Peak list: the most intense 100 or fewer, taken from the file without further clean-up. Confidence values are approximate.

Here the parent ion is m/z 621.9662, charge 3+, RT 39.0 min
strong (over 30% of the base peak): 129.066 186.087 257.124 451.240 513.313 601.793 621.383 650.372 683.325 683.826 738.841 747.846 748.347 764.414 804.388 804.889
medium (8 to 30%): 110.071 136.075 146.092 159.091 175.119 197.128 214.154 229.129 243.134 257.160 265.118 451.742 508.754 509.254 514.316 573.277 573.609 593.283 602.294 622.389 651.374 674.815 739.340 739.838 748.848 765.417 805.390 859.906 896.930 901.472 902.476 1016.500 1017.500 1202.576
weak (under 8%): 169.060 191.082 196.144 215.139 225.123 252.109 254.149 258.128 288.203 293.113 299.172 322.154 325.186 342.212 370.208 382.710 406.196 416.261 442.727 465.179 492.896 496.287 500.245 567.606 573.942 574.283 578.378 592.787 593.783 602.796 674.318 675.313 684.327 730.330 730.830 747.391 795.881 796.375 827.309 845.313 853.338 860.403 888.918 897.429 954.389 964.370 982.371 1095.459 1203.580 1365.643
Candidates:
* AGQIEYWDHNHPQIR: 99%
Modifications: none | Calculated monoisotopic mass: 1862.8812 Da | Error: -2.4 ppm | Matched intensity: 84% | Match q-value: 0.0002 | Measured neutral mass: 1862.877 Da | Residues the ladder does not order: none
Fragment annotation: 110.071 imm. H, 129.066 b2, 136.075 imm. Y, 159.091 imm. W, 175.119 y1, 186.087 int. GQ, 215.139 int. IE-28, 225.123 int. IE-18, 229.129 a3, 243.134 int. IE, 252.109 int. HN, 257.124 b3, 257.160 y4(2+), 258.128 b3 isotope, 265.118 int. EY-28, 288.203 y2, 293.113 int. EY, 299.172 int. GQI, 342.212 a4, 370.208 b4, 382.710 y6(2+), 406.196 int. IEY, 416.261 y3, 442.727 y7-17(2+), 451.240 y7(2+), 451.742 y7(2+) isotope, 465.179 int. YWD, 496.287 y4-17, 500.245 y8-17(2+), 508.754 y8(2+), 509.254 y8(2+) isotope, 513.313 y4, 514.316 y4 isotope, 592.787 y9-18(2+), 593.283 y9-17(2+), 593.783 y9-17(2+) isotope, 601.793 y9(2+), 602.294 y9(2+) isotope, 602.796 y9(2+) 2nd isotope, 650.372 y5, 651.374 y5 isotope, 674.318 y10-18(2+), 674.815 y10-17(2+), 675.313 y10-17(2+) isotope, 683.325 y10(2+), 683.826 y10(2+) isotope, 684.327 y10(2+) 2nd isotope, 738.841 y11-18(2+), 739.340 y11-18(2+) isotope, 739.838 y11-18(2+) 2nd isotope, 747.391 y6-17, 747.846 y11(2+), 748.347 y11(2+) isotope, 748.848 y11(2+) 2nd isotope, 764.414 y6, 765.417 y6 isotope, 795.881 y12-17(2+), 804.388 y12(2+), 804.889 y12(2+) isotope, 805.390 y12(2+) 2nd isotope, 859.906 y13-17(2+), 860.403 y13-17(2+) isotope, 896.930 y14(2+), 897.429 y14(2+) isotope, 901.472 y7, 902.476 y7 isotope, 1016.500 y8, 1017.500 y8 isotope, 1202.576 y9, 1203.580 y9 isotope, 1365.643 y10

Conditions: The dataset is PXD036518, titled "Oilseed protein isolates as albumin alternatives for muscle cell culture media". Conditions of this sample: organism: Brassica napus; material: rapeseed protein isolate; extract: alkaline extraction, acid precipitation, soluble at pH 7.2, ultrafiltration 3 kDa. Protease for the digest: trypsin. Acquisition details: instrument Orbitrap Exploris 480, fragmentation HCD.